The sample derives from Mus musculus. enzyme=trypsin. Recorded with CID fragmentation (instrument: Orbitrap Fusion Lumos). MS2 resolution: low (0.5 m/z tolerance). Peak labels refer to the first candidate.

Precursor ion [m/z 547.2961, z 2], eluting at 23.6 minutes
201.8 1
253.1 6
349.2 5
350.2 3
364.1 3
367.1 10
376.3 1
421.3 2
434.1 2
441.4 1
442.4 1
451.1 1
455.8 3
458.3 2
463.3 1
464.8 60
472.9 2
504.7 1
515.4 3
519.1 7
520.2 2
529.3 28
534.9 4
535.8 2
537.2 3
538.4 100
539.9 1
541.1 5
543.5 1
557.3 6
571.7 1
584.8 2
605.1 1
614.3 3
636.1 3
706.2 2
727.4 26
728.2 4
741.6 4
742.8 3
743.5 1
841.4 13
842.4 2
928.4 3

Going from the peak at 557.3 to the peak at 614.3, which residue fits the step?
Delta = 57.0; match: glycine (G) (residue mass 57.0).

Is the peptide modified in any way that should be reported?
Yes, record a TMT 6/10/11-plex tag on the N-terminus.

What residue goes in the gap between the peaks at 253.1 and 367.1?
Peak-to-peak difference 114.0; matches asparagine (N), residue mass 114.0.

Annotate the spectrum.
y2	253.1
y3	367.1
y5	537.2
b4	557.3
b5	614.3
b6	727.4
b7	841.4
b8	928.4
y3-18	349.2
y5-18	519.1
a4	529.3
precursor-18^2	538.4
b6 iso1	728.2
b7 iso1	842.4

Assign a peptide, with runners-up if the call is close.
[TMT6plex]-GGNVGINSF
Match confidence: 99%

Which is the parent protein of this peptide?
Fatty acid synthase (Fasn, P19096), residues 385 to 393.

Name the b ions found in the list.
b4, b5, b6, b7 and b8.